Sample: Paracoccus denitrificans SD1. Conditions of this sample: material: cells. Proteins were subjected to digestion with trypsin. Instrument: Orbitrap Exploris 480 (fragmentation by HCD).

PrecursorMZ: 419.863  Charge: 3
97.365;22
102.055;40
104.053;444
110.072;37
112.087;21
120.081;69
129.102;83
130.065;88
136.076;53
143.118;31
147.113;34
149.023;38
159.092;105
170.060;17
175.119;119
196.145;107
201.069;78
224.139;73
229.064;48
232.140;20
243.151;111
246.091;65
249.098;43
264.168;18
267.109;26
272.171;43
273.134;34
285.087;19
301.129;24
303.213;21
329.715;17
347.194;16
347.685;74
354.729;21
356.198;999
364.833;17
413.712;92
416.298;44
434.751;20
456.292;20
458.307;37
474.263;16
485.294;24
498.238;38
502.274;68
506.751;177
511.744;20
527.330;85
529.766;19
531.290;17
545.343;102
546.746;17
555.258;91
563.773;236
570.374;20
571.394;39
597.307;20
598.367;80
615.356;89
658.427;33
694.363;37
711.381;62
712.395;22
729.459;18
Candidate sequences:
1. MNWDPEGRPR	near certain, 99%
Molecular formula: C53H80N18O16S | Monoisotopic mass: 1256.5720 Da | Explained intensity: 62% | Bonds covered: 7 of 9 | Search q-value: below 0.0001 | From protein: Sulfotransferase (Pden_2009, A1B3K7) | Residues: 1-10 | Precursor neutral mass: 1256.567 Da
Matched peaks: 175.119 is y1 | 272.171 is y2 | 485.294 is y4 | 243.151 is y4(2+) | 356.198 is y6(2+) | 413.712 is y7(2+) | 506.751 is y8(2+) | 563.773 is y9(2+) | 246.091 is b2 | 597.307 is y5-NH3 | 694.363 is y6-NH3 | 347.194 is y6-H2O(2+) | 347.685 is y6-NH3(2+) | 498.238 is y8-NH3(2+) | 555.258 is y9-NH3(2+) | 229.064 is b2-NH3 | 273.134 is int NW-CO | 301.129 is int NW | 102.055 is immonium E | 104.053 is immonium M | 112.087 is immonium R-NH3 | 159.092 is immonium W